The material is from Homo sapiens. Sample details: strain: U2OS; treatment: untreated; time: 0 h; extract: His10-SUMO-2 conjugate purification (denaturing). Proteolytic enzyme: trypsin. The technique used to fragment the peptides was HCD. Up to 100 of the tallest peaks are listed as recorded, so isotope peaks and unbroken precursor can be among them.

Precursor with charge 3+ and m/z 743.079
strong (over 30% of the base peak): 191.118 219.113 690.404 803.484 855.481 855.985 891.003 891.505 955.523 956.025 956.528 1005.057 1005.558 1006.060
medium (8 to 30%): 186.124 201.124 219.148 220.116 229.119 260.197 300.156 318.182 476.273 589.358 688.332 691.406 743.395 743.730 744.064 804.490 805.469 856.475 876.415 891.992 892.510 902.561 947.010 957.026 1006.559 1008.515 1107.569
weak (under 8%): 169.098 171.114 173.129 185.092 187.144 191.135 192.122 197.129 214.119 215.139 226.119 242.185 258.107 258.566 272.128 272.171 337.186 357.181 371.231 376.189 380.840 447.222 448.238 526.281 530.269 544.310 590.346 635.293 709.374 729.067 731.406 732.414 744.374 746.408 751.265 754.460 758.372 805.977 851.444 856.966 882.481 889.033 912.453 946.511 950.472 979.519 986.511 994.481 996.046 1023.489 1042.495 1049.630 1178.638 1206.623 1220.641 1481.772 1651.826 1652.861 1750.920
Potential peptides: {"AFVEATFQRQFVLTLSELK": 0.99}
Calculated monoisotopic mass: 2226.2049 Da; Intensity explained: 73%; Backbone bonds with an ion: 11 of 18; From protein: DNA-directed RNA polymerase III subunit RPC5 (POLR3E, Q9NVU0); Location: 564-582; Measured neutral mass: 2226.215 Da
Fragment ions:
260.197  y(2)
476.273  y(4)
589.358  y(5)
690.404  y(6)
803.484  y(7)
902.561  y(8)
1049.630  y(9)
855.481  y(14)^2
891.003  y(15)^2
955.523  y(16)^2
1005.057  y(17)^2
219.113  b(2)
318.182  b(3)
447.222  b(4)
242.185  y(2)-18
371.231  y(3)-18
882.481  y(15)-17^2
946.511  y(16)-18^2
947.010  y(16)-17^2
996.046  y(17)-18^2
191.118  a(2)
173.129  int(LS-28)
187.144  int(LT-28)
197.129  int(LT-18)
201.124  int(LS)
215.139  int(LT)
229.119  int(VE)
300.156  int(VEA)
376.189  int(FVE)
192.122  a(2) M+1
220.116  b(2) M+1
691.406  y(6) M+1
804.490  y(7) M+1
855.985  y(14)^2 M+1
891.505  y(15)^2 M+1
956.025  y(16)^2 M+1
956.528  y(16)^2 M+2
957.026  y(16)^2 M+3
1005.558  y(17)^2 M+1
1006.060  y(17)^2 M+2
1006.559  y(17)^2 M+3